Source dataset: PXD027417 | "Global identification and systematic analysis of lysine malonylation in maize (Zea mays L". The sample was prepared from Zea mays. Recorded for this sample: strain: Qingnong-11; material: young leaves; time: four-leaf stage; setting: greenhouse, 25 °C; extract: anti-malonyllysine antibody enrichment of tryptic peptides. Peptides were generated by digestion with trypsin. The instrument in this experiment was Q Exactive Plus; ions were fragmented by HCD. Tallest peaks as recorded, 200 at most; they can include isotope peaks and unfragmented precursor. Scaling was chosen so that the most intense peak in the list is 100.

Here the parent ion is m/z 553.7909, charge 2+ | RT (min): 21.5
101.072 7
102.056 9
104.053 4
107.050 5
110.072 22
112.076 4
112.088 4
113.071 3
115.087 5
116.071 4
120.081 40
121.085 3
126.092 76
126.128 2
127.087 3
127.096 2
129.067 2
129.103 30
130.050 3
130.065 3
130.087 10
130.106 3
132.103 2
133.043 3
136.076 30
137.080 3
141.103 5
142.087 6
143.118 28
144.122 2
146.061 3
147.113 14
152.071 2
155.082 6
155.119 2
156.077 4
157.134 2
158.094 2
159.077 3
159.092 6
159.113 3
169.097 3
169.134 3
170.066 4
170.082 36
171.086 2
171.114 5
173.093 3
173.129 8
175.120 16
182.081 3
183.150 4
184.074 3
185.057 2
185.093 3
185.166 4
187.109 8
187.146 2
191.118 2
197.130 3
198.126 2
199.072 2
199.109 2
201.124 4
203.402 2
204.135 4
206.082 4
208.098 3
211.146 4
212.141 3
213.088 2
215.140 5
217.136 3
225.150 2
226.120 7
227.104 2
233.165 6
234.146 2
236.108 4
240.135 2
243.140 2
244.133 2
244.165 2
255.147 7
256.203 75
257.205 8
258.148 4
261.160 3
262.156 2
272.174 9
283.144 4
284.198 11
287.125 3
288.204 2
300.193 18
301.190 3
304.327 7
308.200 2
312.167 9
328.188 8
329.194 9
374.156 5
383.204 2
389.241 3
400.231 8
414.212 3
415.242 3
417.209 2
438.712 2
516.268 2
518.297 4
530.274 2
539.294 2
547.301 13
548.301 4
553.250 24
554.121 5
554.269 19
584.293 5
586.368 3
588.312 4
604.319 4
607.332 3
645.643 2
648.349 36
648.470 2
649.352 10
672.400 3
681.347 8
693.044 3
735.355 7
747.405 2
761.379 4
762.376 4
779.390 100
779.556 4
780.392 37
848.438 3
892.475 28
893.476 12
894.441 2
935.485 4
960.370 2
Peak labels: 175.120 y1 +R, 272.174 y2 +P, 329.194 y3 +G, 400.231 y4 +A, 547.301 y5 +F, 648.349 y6 +T, 779.390 y7 +M, 892.475 y8 +L, 328.188 b2 +K(mal)L, 158.094 y1-NH3, 255.147 y2-NH3, 312.167 y3-NH3, 383.204 y4-NH3, 530.274 y5-NH3, 187.109 a1, 300.193 a2, 226.120 AGP internal, 104.053 Imm-M, 112.088 Imm-R-NH3, 120.081 Imm-F, 121.085 Imm-F 13C, 548.301 y5 13C, 649.352 y6 13C, 780.392 y7 13C, 893.476 y8 13C
Putative IDs:
* K(mal)LMTFAGPR, probability 99%
Mods: malonylation on K1
Share of listed intensity explained: 35%
Cleavages seen: 8 of 8
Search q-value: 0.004
Measured neutral mass: 1105.567 Da
Order not fixed by the main ion series: none